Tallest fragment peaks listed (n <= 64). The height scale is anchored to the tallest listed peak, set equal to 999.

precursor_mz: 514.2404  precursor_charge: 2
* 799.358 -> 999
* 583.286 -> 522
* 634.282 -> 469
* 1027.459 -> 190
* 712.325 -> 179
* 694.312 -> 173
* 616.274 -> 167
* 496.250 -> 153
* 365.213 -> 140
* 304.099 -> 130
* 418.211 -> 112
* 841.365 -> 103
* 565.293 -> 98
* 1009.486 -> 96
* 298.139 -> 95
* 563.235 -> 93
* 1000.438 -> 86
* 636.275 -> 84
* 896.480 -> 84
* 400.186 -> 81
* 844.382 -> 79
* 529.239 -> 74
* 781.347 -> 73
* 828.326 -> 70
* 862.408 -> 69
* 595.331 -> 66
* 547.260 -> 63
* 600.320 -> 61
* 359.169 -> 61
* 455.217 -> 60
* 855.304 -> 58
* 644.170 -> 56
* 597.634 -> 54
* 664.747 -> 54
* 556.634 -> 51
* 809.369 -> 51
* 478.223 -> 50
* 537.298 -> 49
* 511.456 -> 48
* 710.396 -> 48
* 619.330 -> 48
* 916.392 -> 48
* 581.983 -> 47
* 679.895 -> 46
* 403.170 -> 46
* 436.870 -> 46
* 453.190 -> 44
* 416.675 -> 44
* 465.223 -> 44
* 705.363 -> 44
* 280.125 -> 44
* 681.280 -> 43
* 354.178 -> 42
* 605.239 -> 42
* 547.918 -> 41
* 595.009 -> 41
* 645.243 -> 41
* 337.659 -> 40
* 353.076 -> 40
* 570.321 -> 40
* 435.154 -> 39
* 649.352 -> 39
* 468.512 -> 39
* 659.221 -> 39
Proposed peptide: EVSESMKAF (99%)
Elemental formula: C44H70N10O16S | Theoretical neutral mass: 1026.4692 Da | Precursor error: -2.9 ppm | Source protein: Protein ecdysoneless homolog (ECD, O95905) | Position in protein: 452-460 | Precursor neutral mass: 1026.466 Da | Order not shown by the fragments: E1-V2, K7-A8
Labelled peaks: [(365.21, "y3"), (496.25, "y4"), (583.29, "y5"), (712.33, "y6"), (799.36, "y7"), (400.19, "y7²⁺"), (862.41, "b8"), (565.29, "y5-H2O"), (694.31, "y6-H2O"), (781.35, "y7-H2O"), (298.14, "b3-H2O"), (645.24, "b6-H2O"), (844.38, "b8-H2O"), (1027.46, "p"), (418.21, "internal-SMKA"), (435.15, "internal-SESM")]

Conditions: The material is from Homo sapiens. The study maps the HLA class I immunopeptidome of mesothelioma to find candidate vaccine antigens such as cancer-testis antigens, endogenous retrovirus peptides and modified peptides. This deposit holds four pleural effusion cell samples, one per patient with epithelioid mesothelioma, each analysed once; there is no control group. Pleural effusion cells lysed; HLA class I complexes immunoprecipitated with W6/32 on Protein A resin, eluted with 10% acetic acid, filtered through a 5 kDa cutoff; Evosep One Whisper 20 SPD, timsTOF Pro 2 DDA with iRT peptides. Conditions of this sample: material: pleural effusion cells; clinical group: epithelioid malignant pleural mesothelioma; extract: HLA class I peptides (W6/32 immunoprecipitation). There was no protease digestion in this experiment. The peptides were measured on Bruker Daltonics timsTOF series.